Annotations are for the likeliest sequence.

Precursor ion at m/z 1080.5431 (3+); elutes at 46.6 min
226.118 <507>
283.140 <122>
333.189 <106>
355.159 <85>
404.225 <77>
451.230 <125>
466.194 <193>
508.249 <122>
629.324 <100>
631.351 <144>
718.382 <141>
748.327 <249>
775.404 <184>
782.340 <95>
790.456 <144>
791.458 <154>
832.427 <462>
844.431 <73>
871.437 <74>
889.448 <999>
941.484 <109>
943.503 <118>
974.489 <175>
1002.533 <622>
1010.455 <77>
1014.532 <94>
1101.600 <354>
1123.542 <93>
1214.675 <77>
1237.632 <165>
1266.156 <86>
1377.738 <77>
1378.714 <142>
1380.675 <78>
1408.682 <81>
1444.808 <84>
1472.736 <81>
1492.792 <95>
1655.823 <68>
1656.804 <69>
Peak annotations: 226.118 internal-PQ, 283.140 internal-PQG, 333.189 y3, 355.159 b3, 404.225 y4, 451.230 internal-PQPQ, 466.194 b4-NH3, 508.249 internal-PQPQG, 631.351 y7, 718.382 y8, 748.327 b7-NH3, 775.404 y9, 832.427 y10, 871.437 y11-H2O, 889.448 y11, 1002.533 y12, 1101.600 y13, 1214.675 y14, 1237.632 y27++, 1266.156 y28++, 1377.738 y15, 1378.714 y30++, 1408.682 b15-NH3, 1492.792 y16, 1655.823 y17
First choice: QEPQPQGPPPAAGAVASYDYLVIGGGSGGLASAR selected as M+1
Estimated confidence: 0.90
Intensity explained: 78%; Cleavages seen: 17 of 33; From protein: Glutathione reductase, mitochondrial (GSR, P00390); Protein positions: 48-81; Species: Homo sapiens; Measured neutral mass: 3238.607 Da (M+1 peak); Residues whose order the peaks leave open: Q1-P3, P5-Q6, P8-S17, G28-L30, S32-R34

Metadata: The biological material was derived from Homo sapiens. Conditions of this sample: run type: fraction series; strain: MHCC97H; material: cells; health: hepatocellular carcinoma; method: Q Exactive, data-dependent LC-MS/MS; fraction: fraction 9. How were the ions fragmented? By HCD.